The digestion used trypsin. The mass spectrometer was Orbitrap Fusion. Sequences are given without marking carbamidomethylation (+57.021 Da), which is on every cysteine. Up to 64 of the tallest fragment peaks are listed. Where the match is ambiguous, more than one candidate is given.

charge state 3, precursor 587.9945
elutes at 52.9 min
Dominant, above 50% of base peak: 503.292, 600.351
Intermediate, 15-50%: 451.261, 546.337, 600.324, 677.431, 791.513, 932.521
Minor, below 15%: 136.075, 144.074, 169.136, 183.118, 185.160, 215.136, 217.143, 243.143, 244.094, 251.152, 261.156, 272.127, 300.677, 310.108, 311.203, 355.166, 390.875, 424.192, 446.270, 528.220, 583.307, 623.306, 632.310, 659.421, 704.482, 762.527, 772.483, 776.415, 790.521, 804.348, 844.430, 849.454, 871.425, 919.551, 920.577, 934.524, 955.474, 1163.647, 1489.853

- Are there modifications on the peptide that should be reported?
  None to report.

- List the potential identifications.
  HIISLLLENEPGALSR
Match probability: 99%
Alternative assignments: none close

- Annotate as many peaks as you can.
  243.143: y5-H2O++ | 244.094: EN internal | 251.152: b2+ | 300.677: y6++ | 446.270: y4+ | 451.261: b4+ | 503.292: y5+ | 546.337: b5-H2O+ | 600.351: y6+ | 659.421: b6-H2O+ | 677.431: b6+ | 790.521: b7+ | 919.551: b8+

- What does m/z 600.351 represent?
  The peak at m/z 600.351 belongs to y6+, i.e. the last 6 residues (PGALSR), charge 1+.

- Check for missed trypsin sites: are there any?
  Zero.

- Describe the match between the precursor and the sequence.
  The m/z should be 588.0001 in theory, so the error is -9.5 ppm.

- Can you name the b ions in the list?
  b2, b4, b6, b7 and b8.